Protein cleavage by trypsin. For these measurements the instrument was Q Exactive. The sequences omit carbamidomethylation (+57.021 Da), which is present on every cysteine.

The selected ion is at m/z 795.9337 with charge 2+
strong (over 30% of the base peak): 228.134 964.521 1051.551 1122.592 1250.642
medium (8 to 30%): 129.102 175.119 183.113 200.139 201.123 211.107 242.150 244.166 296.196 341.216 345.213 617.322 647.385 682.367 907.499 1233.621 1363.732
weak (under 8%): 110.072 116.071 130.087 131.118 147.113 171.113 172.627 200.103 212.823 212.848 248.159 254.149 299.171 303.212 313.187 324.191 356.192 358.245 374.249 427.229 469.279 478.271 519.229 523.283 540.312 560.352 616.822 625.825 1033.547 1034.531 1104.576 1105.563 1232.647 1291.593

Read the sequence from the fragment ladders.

Neutral mass 1589.853 Da (precursor m/z 795.9337, 2+).

The y ladder begins at 19.018 (water plus a proton) and is read from the C-terminus:
y1 175.119: +156.101 = R
y2 303.212: +128.093 = K
y3 374.249: +71.037 = A
y5 560.352: +186.103 = a gap that fits S + V (order open)
y6 647.385: +87.033 = S
y8 907.499: +260.114 = a gap that fits L/I + M(+15.99), or P + Y (order open)
y9 964.521: +57.022 = G
y10 1051.551: +87.030 = S
y11 1122.592: +71.041 = A
y12 1250.642: +128.050 = Q
y13 1363.732: +113.090 = L/I
Remainder from the last y ion to MH+: 227.13 = a gap that fits A + R, or L/I + N, or Q + V (order open)

Reading from the N-terminal end, the b series starts at a proton (1.007):
b2 228.134: +227.127 = a gap that fits A + R, or L/I + N, or Q + V (order open)
b3 341.216: +113.082 = L/I
b4 469.279: +128.063 = Q
b5 540.312: +71.033 = A

Together the steps give [227.127]LQASG[260.114]S[186.103]AKR, with each open stretch written as its mass. Each L may be isoleucine.

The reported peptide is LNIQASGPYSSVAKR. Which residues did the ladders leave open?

LN accounts for the 227.127 gap (calc. 227.127).
PY accounts for the 260.114 gap (calc. 260.116).
SV accounts for the 186.103 gap (calc. 186.100).
The whole peptide comes to 1589.853 Da, against 1589.853 measured.

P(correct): 0.99
Ions assigned: internal-VA = 171.113 | y1 = 175.119 | internal-QA = 200.103 | a2 = 200.139 | b2-NH3 = 211.107 | b2 = 228.134 | internal-IQ = 242.150 | y2 = 303.212 | internal-IQA = 313.187 | b3-NH3 = 324.191 | b3 = 341.216 | internal-NIQ = 356.192 | y3 = 374.249 | internal-NIQA = 427.229 | b4 = 469.279 | b5-NH3 = 523.283 | b5 = 540.312 | y5 = 560.352 | y12-H2O^2+ = 616.822 | y12-NH3^2+ = 617.322 | y12^2+ = 625.825 | y6 = 647.385 | y13^2+ = 682.367 | y8 = 907.499 | y9 = 964.521 | y10-H2O = 1033.547 | y10-NH3 = 1034.531 | y10 = 1051.551 | y11-H2O = 1104.576 | y11-NH3 = 1105.563 | y11 = 1122.592 | y12-H2O = 1232.647 | y12-NH3 = 1233.621 | y12 = 1250.642 | y13 = 1363.732